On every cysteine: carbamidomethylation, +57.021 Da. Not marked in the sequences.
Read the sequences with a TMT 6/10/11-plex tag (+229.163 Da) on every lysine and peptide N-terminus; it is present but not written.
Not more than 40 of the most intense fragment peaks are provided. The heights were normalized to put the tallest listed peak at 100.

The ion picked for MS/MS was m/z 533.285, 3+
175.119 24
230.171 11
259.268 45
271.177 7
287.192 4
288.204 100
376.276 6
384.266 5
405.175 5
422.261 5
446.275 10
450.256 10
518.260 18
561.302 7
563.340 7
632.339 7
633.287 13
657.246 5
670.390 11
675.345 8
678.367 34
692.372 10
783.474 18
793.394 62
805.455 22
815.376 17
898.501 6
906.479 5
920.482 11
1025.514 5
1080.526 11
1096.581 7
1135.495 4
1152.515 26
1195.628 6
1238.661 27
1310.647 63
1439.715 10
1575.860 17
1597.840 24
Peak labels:
175.119,y1
230.171,cleaved tag
271.177,y2-NH3
287.192,b1
288.204,y2
422.261,a2
450.256,b2
518.260,y9^2
563.340,b3
670.390,y6
678.367,b4
783.474,y7
815.376,b5
920.482,y8
1025.514,b7
1195.628,b9
1310.647,b10
1597.840,parent
Shortlist:
1) GYLDDIPVADIR with a sodium ion in place of a proton (+21.982 Da); the site is not settled - 90%
Taxon: Bacillus subtilis

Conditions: Sample organism: Bacillus subtilis PY79. Sample details: strain: PY79; material: mature spores; extract: high pH reversed-phase peptide fraction; fraction: 2. The protease here was trypsin. Instrument used: Orbitrap Fusion.